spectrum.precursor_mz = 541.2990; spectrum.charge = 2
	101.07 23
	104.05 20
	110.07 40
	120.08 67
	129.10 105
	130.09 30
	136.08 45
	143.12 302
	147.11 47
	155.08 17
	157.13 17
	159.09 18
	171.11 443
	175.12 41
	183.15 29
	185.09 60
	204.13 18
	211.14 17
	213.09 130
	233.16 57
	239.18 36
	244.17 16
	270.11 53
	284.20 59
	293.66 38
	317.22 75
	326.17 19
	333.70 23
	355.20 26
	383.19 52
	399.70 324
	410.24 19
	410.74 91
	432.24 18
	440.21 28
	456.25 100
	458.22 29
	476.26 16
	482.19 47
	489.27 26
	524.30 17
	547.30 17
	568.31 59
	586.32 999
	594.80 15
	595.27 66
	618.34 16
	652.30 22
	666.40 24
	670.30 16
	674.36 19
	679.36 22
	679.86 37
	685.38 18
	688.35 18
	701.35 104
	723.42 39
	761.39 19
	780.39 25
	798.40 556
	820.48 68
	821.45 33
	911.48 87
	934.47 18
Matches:
- AVLPDPGDLGK | high, 99%
Modified residues: none
Precursor mass error: +1.8 ppm
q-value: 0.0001
Protein: Saccharopine dehydrogenase (Amuc_0148, B2ULU8)
Location: 291-301
Species: Akkermansia muciniphila
Neutral mass: 1080.583 Da
Fragment annotation:
	101.07 23 (n/a)
	104.05 20 (n/a)
	110.07 40 (n/a)
	120.08 67 (n/a)
	129.10 105 (y1-H2O)
	130.09 30 (y1-NH3)
	136.08 45 (n/a)
	143.12 302 (a2)
	147.11 47 (y1)
	155.08 17 (internal PG)
	157.13 17 (n/a)
	159.09 18 (n/a)
	171.11 443 (b2)
	175.12 41 (n/a)
	183.15 29 (internal LP-CO)
	185.09 60 (internal PD-CO)
	204.13 18 (y2)
	211.14 17 (internal LP)
	213.09 130 (internal PD)
	233.16 57 (n/a)
	239.18 36 (n/a)
	244.17 16 (n/a)
	270.11 53 (internal DPG)
	284.20 59 (b3)
	293.66 38 (y6^2)
	317.22 75 (y3)
	326.17 19 (internal LPD)
	333.70 23 (n/a)
	355.20 26 (n/a)
	383.19 52 (internal PGDL)
	399.70 324 (y8^2)
	410.24 19 (n/a)
	410.74 91 (n/a)
	432.24 18 (y4)
	440.21 28 (internal PGDLG)
	456.25 100 (y9^2)
	458.22 29 (n/a)
	476.26 16 (n/a)
	482.19 47 (internal PDPGD)
	489.27 26 (y5)
	524.30 17 (n/a)
	547.30 17 (n/a)
	568.31 59 (y6-H2O)
	586.32 999 (y6)
	594.80 15 (n/a)
	595.27 66 (internal PDPGDL)
	618.34 16 (n/a)
	652.30 22 (n/a)
	666.40 24 (n/a)
	670.30 16 (n/a)
	674.36 19 (n/a)
	679.36 22 (n/a)
	679.86 37 (n/a)
	685.38 18 (n/a)
	688.35 18 (n/a)
	701.35 104 (y7)
	723.42 39 (n/a)
	761.39 19 (n/a)
	780.39 25 (y8-H2O)
	798.40 556 (y8)
	820.48 68 (n/a)
	821.45 33 (n/a)
	911.48 87 (y9)
	934.47 18 (n/a)

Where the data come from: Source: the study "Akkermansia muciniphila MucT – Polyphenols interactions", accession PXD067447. Sample: Akkermansia muciniphila ATCC BAA-835. Sample details: strain: MucT (ATCC BAA-835); material: cells; medium: basal medium; treatment: vehicle control; time: 12 h. The peptides result from digestion with trypsin. Instrument: Orbitrap Exploris 480 (fragmentation by HCD).